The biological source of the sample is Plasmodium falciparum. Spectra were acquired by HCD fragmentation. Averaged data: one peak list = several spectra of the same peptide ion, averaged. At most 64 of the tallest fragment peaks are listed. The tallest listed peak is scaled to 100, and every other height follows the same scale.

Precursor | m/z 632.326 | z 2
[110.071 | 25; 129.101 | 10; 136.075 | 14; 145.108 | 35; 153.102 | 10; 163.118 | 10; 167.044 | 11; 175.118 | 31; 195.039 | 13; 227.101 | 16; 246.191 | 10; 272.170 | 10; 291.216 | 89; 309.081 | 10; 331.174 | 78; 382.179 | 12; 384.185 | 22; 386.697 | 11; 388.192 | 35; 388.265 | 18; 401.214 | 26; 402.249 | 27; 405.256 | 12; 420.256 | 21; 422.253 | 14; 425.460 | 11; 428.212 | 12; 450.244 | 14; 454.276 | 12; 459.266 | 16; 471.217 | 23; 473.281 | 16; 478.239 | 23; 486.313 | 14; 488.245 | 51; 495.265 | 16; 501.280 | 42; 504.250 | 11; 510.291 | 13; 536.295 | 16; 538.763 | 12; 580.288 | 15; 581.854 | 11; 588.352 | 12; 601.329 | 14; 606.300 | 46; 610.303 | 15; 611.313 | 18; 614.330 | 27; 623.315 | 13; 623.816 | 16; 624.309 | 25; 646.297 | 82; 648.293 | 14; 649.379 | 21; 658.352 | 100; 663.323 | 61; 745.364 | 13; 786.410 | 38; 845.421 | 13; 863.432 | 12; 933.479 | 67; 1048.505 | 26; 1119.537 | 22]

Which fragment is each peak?
- 175.12: y1+
- 401.21: y3+
- 488.25: y4+
- 601.33: y5+
- 658.35: y6+
- 786.41: y7+
- 933.48: y8+
- 1048.51: y9+
- 331.17: b2+
- 478.24: b3+
- 606.30: b4+
- 663.32: b5+
- 863.43: b7+
- 384.19: y3-NH3+
- 471.22: y4-NH3+
- 646.30: b5-NH3+
- 845.42: b7-H2O+
- 450.24: a3+
- 623.32: p-H2O++
- 623.82: p-NH3++
- 227.10: int PE
- 145.11: tag ion

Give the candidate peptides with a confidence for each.
[iTRAQ4plex]-ADFQGISPER (prob. 0.99)

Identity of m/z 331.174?
The peak at m/z 331.174 belongs to b2+, i.e. the first 2 residues (AD), charge 1+.

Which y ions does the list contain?
y1, y3, y4, y5, y6, y7, y8 and y9.

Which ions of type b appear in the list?
b2, b3, b4, b5 and b7.